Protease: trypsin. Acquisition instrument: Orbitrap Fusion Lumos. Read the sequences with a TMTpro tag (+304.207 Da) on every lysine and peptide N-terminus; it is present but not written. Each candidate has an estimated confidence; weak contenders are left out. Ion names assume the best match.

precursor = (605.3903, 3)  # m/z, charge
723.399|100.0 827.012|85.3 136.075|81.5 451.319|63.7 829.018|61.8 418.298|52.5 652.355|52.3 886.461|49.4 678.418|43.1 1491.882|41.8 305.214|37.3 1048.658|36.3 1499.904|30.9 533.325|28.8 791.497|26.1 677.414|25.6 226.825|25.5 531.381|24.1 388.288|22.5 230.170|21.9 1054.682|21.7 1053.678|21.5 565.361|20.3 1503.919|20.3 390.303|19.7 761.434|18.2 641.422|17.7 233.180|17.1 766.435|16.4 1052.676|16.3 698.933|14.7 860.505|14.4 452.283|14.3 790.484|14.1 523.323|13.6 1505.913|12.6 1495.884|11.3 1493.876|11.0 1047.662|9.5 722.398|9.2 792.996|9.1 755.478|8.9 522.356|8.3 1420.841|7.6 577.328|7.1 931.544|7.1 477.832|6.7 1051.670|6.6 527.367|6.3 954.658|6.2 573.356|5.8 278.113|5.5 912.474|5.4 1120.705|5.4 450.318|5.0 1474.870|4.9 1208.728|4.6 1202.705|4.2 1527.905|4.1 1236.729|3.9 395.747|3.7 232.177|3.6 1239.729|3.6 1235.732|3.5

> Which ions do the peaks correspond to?
305.214 whole tag; 390.303 a1+; 418.298 b1+; 451.319 y1+; 477.832 y3++; 527.367 y4++; 533.325 b2+; 641.422 y6++; 698.933 y7++; 761.434 b4+; 860.505 b5+; 931.544 b6+; 954.658 y3+

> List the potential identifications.
LDVEVAKK 99%

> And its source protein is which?
Ribosome-binding ATPase YchF (ychF, Q6MJR2), residues 161 to 168.

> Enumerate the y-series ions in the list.
y1, y3, y4, y6 and y7.

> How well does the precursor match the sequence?
Calculated m/z 605.3904 implies an error of -0.2 ppm.

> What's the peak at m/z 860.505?
The ion observed at m/z 860.505 is b5+. It represents the first 5 residues (LDVEV), charge 1+.